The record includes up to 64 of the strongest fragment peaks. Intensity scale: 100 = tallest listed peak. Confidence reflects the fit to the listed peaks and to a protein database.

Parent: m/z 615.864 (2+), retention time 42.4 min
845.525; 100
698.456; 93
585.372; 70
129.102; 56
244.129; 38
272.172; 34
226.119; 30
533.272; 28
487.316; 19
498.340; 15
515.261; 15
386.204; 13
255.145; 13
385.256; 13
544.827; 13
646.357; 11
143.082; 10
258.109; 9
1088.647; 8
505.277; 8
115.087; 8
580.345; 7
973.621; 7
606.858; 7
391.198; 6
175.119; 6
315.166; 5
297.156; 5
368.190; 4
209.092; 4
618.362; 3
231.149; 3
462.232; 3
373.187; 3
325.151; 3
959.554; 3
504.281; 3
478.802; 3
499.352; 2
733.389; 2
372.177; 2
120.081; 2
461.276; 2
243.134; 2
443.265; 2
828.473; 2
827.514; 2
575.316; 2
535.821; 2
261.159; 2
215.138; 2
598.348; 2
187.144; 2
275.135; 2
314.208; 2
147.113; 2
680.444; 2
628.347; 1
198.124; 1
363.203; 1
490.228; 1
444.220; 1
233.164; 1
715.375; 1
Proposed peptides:
#1 AADKFLSLIPR (0.99)
Modifications: none | Matched intensity: 82% | Neutral mass: 1229.713 Da | Residues whose order the peaks leave open: none
Peak identities:
y1: 175.119
y2: 272.172
y3: 385.256
y4: 498.340
y5: 585.372
y6: 698.456
y7: 845.525
y8: 973.621
y8 2+: 487.316
y9: 1088.647
y9 2+: 544.827
y10 2+: 580.345
b2: 143.082
b3: 258.109
b4: 386.204
b5: 533.272
b6: 646.357
b7: 733.389
b9: 959.554
y2-NH3: 255.145
y6-H2O: 680.444
y7-H2O: 827.514
y8-NH3 2+: 478.802
y9-H2O 2+: 535.821
b4-H2O: 368.190
b5-H2O: 515.261
b6-H2O: 628.347
b6-NH3 2+: 315.166
b7-H2O: 715.375
a2: 115.087
a5: 505.277
a6: 618.362
precursor-H2O 2+: 606.858
internal FL-CO: 233.164
internal DK: 244.129
internal FL: 261.159
internal LSL: 314.208
internal DKF: 391.198
internal FLSL: 461.276
internal ADKF: 462.232
internal DKFL: 504.281
immonium F: 120.081

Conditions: Experimental condition: run type: standard. Tandem mass spectra were obtained by HCD. The peptides are synthetic standards.